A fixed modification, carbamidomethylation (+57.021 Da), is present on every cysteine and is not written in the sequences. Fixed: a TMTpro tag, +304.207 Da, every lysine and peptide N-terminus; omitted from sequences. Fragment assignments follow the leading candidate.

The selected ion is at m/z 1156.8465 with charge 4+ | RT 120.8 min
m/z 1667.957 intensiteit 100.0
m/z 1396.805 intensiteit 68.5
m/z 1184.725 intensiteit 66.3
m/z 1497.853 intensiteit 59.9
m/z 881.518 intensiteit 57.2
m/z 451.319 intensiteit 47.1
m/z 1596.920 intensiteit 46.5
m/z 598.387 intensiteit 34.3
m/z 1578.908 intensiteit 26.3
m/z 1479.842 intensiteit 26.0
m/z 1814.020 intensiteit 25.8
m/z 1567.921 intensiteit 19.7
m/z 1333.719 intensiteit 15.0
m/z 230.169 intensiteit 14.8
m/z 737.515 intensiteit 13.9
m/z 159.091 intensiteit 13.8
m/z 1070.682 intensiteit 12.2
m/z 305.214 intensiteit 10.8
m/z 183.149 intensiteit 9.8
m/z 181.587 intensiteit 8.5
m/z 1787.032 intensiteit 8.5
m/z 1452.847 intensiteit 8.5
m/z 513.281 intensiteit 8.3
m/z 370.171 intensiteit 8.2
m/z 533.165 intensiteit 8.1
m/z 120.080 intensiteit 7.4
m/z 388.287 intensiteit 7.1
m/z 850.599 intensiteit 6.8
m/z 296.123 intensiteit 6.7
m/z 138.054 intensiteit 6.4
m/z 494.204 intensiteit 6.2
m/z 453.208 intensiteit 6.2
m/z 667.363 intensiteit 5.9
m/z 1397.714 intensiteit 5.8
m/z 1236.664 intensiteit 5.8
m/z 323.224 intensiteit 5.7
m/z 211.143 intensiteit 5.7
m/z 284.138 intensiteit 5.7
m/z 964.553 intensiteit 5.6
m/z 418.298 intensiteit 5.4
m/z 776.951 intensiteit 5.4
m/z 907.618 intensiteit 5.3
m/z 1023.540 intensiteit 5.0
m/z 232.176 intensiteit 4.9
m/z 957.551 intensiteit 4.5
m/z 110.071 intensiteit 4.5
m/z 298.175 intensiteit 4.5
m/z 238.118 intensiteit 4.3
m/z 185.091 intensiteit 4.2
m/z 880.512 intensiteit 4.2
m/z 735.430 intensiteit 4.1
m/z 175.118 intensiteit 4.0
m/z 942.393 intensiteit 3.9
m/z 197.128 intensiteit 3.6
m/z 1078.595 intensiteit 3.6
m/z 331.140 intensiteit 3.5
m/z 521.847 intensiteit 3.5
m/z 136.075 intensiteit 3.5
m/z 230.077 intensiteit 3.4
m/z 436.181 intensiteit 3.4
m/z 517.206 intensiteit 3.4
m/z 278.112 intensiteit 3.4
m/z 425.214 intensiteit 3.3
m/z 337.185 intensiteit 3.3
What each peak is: b10 at 1667.957; b7 at 1396.805; b5 at 1184.725; b8 at 1497.853; y4 at 881.518; y1 at 451.319; b9 at 1596.920; y2 at 598.387; b9-H2O at 1578.908; b8-H2O at 1479.842; y9-CH4SO at 1333.719; b1 at 737.515; immonium W at 159.091; b4 at 1070.682; cleaved tag at 305.214; int. PI-CO at 183.149; int. PSAN at 370.171; immonium F at 120.080; b2 at 850.599; y9 at 1397.714; y8-CH4SO at 1236.664; int. PI at 211.143; int. PW at 284.138; y5-CH4SO at 964.553; b3 at 907.618; b12^2+ at 957.551; int. PIS at 298.175; int. PS at 185.091; int. VP at 197.128; y6-CH4SO at 1078.595; int. SGW at 331.140; immonium Y at 136.075; int. DN at 230.077; int. PSANM(+15.99) at 517.206; int. YN at 278.112
Sequence: KIGYNPDTVAFVPISGWNGDNMLEPSANM(+15.99)PWFK (confidence 0.90)
PTMs: oxidation on M29; Calculated mass: 4623.3752 Da; Precursor mass error: -4.0 ppm; Backbone bonds with an ion: 14 of 32; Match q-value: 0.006; Observed mass: 4623.357 Da

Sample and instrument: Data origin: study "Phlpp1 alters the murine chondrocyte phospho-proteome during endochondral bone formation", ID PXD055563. The material is from Mus musculus. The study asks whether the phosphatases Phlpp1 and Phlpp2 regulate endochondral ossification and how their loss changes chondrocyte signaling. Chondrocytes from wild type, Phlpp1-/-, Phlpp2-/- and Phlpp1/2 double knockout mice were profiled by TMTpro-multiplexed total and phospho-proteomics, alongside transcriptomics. Proteolysis: trypsin. These spectra were measured on Orbitrap Fusion Lumos.